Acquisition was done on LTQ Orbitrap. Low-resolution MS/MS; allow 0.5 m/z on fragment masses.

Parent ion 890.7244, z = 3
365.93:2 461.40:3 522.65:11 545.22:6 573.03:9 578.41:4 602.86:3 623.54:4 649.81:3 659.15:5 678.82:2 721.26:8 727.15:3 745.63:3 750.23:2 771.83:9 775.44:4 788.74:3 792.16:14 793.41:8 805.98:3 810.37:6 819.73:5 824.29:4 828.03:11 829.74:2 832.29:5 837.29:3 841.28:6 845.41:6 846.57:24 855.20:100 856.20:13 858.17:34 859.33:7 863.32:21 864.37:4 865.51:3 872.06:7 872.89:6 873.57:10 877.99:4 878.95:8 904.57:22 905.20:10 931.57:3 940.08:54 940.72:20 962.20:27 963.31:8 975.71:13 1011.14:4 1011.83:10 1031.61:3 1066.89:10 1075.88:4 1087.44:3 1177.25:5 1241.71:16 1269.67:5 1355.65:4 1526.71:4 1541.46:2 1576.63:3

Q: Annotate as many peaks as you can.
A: 522.65 [y12++]; 573.03 [y13++ +T]; 771.83 [y17++]; 855.20 [y18++ +S(ph)]; 904.57 [y19++ +V]; 940.08 [y20++ +A]; 975.71 [y21++ +A]; 1011.14 [y22++ +A]; 828.03 [y26+++]; 721.26 [b6]; 792.16 [b7 +A]; 962.20 [b9 +AV]; 841.28 [y10-H2O]; 863.32 [b8 or b16++]; 1066.89 [y23-NH3++ or y23-H2O++]; 858.17 [prec-H3PO4+++]

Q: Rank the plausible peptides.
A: (ac)-M(ox)ESDEAAAVS(ph)PQATTPSGGTGASGPKK (0.98)

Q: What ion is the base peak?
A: The ion y18++ accounts for m/z 855.20: the last 18 residues (SPQATTPSGGTGASGPKK), charge 2+.